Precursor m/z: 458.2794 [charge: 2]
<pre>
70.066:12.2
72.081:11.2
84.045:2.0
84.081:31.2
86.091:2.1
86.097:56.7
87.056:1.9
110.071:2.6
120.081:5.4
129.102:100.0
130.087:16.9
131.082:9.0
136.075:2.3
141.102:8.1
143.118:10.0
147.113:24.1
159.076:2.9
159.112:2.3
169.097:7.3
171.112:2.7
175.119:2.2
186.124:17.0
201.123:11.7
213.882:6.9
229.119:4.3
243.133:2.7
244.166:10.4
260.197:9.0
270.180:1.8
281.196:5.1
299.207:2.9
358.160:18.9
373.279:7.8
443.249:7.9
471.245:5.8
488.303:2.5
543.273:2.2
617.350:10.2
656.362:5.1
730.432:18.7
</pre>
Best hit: KDIADLLK (possible) / KDIADLIK (possible)
I/L variants: identical fragment masses.
Neutral mass: 914.544 Da
What each peak is for the leading candidate: y1 147.113 | y2 260.197 | y3 373.279 | y4 488.303 | b5 543.273 | b6 656.362 | y1-H2O 129.102 | y1-NH3 130.087 | imm K-NH3 84.081 | imm L/I 86.097

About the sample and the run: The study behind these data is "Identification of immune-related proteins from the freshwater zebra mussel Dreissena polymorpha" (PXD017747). The sample analysed here came from Dreissena polymorpha. The proteins underwent trypsin digestion. Acquired on Q Exactive HF.